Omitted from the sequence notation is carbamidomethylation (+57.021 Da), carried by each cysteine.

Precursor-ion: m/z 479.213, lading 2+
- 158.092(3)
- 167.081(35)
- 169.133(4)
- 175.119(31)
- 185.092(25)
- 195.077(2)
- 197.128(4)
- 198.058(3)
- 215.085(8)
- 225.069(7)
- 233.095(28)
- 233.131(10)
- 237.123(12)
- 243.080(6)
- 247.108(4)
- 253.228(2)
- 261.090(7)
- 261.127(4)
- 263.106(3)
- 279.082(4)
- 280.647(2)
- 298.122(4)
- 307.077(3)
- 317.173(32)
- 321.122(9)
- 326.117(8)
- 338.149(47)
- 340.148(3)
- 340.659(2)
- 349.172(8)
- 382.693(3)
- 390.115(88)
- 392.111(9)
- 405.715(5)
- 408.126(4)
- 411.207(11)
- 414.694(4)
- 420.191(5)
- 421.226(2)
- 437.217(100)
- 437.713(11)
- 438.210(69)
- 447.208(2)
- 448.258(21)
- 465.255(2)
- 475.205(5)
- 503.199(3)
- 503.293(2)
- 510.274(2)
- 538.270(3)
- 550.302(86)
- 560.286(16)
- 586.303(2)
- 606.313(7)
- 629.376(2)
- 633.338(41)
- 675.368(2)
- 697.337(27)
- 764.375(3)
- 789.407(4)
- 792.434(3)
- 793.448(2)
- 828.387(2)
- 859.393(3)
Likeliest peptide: EMM[+15.9949]IVM[+31.9898]R, high, 90%
Modified residues: oxidation on M3 and dioxidation on M6 | Molecular formula: C37H68N10O13S3 | Calculated mass: 956.4129 Da | Intensity explained: 64% | Backbone bonds with an ion: 6 of 6 | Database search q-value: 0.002 | Taxon: Homo sapiens | Order not fixed by the main ion series: none
Peak labels: 437.217 (y3), 390.115 (b3-H2O), 550.302 (y4), 338.149 (y2), 633.338 (y5-CH4SO), 317.173 (y5-CH4SO^2+), 175.119 (y1), 233.095 (a2), 697.337 (y5), 233.131 (internal M[+15.9949]I-CO), 321.122 (y2-NH3), 349.172 (y5^2+), 261.090 (b2), 243.080 (b2-H2O), 420.191 (y3-NH3), 408.126 (b3), 414.694 (y6^2+), 279.082 (internal MM[+15.9949]), 261.127 (internal M[+15.9949]I), 158.092 (y1-NH3), 382.693 (y6-CH4SO^2+), 263.106 (internal VM[+31.9898]), 503.199 (b4-H2O), 764.375 (y6-CH4SO), 340.659 (y5-NH3^2+)

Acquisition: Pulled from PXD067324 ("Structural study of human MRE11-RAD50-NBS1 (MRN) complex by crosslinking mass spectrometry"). Species of origin: Homo sapiens. Conditions of this sample: material: purified recombinant MRN complex with ATM and DNA; strain: Expi293F (expression host); treatment: BS3 crosslinking with 80 bp dsDNA, ATP and ATM; extract: in-gel trypsin digest. Digestion of the proteins employed trypsin. Acquisition was done on Orbitrap Exploris 480. Fragments with a clear isotope pattern were recalculated as singly charged ions.